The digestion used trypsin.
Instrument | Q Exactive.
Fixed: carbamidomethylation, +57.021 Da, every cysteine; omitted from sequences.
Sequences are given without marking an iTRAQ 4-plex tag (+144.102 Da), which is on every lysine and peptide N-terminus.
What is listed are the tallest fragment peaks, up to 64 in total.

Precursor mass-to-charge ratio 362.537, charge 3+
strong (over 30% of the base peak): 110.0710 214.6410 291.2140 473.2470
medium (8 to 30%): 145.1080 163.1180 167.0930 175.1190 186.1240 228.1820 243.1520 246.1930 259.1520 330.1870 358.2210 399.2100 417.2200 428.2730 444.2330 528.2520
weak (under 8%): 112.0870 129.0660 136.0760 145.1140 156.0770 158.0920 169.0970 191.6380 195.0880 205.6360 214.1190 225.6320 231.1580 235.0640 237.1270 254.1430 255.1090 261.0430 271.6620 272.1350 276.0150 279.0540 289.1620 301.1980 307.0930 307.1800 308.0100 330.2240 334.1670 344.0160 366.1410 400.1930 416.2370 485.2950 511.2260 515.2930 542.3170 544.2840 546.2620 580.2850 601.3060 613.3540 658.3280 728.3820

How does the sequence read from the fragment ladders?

A precursor at m/z 362.537 with charge 3+ means a neutral mass of 1084.589 Da.

y ladder as read from the C-terminus, with water plus a proton (19.018) as the base:
y1 291.2140: +272.1962 = K(+144.10)
y2 428.2730: +137.0590 = H
y3 485.2950: +57.0220 = G
y4 542.3170: +57.0220 = G
y5 613.3540: +71.0370 = A
y6 728.3820: +115.0280 = possibly D
Step from the final y ion to the whole peptide (MH+): 357.21 = a gap consistent with G + R, or N + V, after taking off the terminal +144.10

The b series goes from the N-terminus, and its starting value is a proton (1.007):
b1 259.1520: +258.1447 = N with the terminal +144.10
b2 358.2210: +99.0690 = V
b3 473.2470: +115.0260 = possibly D
b4 544.2840: +71.0370 = A
b5 601.3060: +57.0220 = G
b6 658.3280: +57.0220 = G
Last b ion to whole peptide (MH+, less water): 409.26 = a gap consistent with H + K(+144.10)

Sequence with mass gaps: NV(115.0260 Da)AGGHK.

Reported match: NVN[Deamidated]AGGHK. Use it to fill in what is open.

115.0260: N[Deamidated], 115.027 by calculation
Peptide mass: 1084.587 Da (calculated).

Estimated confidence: secure
Peaks accounted for: 291.2140: y1, 110.0710: imm H, 473.2470: b3, 214.6410: y2++, 259.1520: b1, 145.1080: intact tag, 358.2210: b2, 243.1520: y3++, 428.2730: y2, 167.0930: int GH-CO, 542.3170: y4, 271.6620: y4++, 485.2950: y3, 195.0880: int GH, 601.3060: b5, 330.2240: a2, 544.2840: b4, 728.3820: y6, 231.1580: a1, 613.3540: y5, 307.1800: y5++, 129.0660: int AG, 658.3280: b6